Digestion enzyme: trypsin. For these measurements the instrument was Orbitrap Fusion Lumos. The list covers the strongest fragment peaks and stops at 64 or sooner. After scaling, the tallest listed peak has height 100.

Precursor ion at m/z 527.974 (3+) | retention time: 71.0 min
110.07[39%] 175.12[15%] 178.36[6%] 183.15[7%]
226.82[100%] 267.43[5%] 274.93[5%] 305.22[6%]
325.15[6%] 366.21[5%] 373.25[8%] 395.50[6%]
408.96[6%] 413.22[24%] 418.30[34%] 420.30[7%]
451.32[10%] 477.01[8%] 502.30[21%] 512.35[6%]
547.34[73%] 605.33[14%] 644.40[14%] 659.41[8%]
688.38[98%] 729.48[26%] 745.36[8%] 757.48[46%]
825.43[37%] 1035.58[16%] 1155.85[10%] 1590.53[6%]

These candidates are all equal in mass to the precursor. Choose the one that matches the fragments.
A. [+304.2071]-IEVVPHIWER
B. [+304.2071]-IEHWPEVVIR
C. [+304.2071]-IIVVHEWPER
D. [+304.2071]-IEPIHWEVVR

D, i.e. [+304.2071]-IEPIHWEVVR. Matches (b and y ions) = 4 for A, 4 for B, 2 for C and 12 for D.

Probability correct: 99%
Peak annotations: 175.12 is y1 | 373.25 is y3 | 502.30 is y4 | 688.38 is y5 | 825.43 is y6 | 413.22 is y6^2 | 1035.58 is y8 | 418.30 is b1 | 547.34 is b2 | 644.40 is b3 | 757.48 is b4 | 605.33 is b7^2 | 729.48 is a4 | 110.07 is Imm-H | 305.22 is tag ion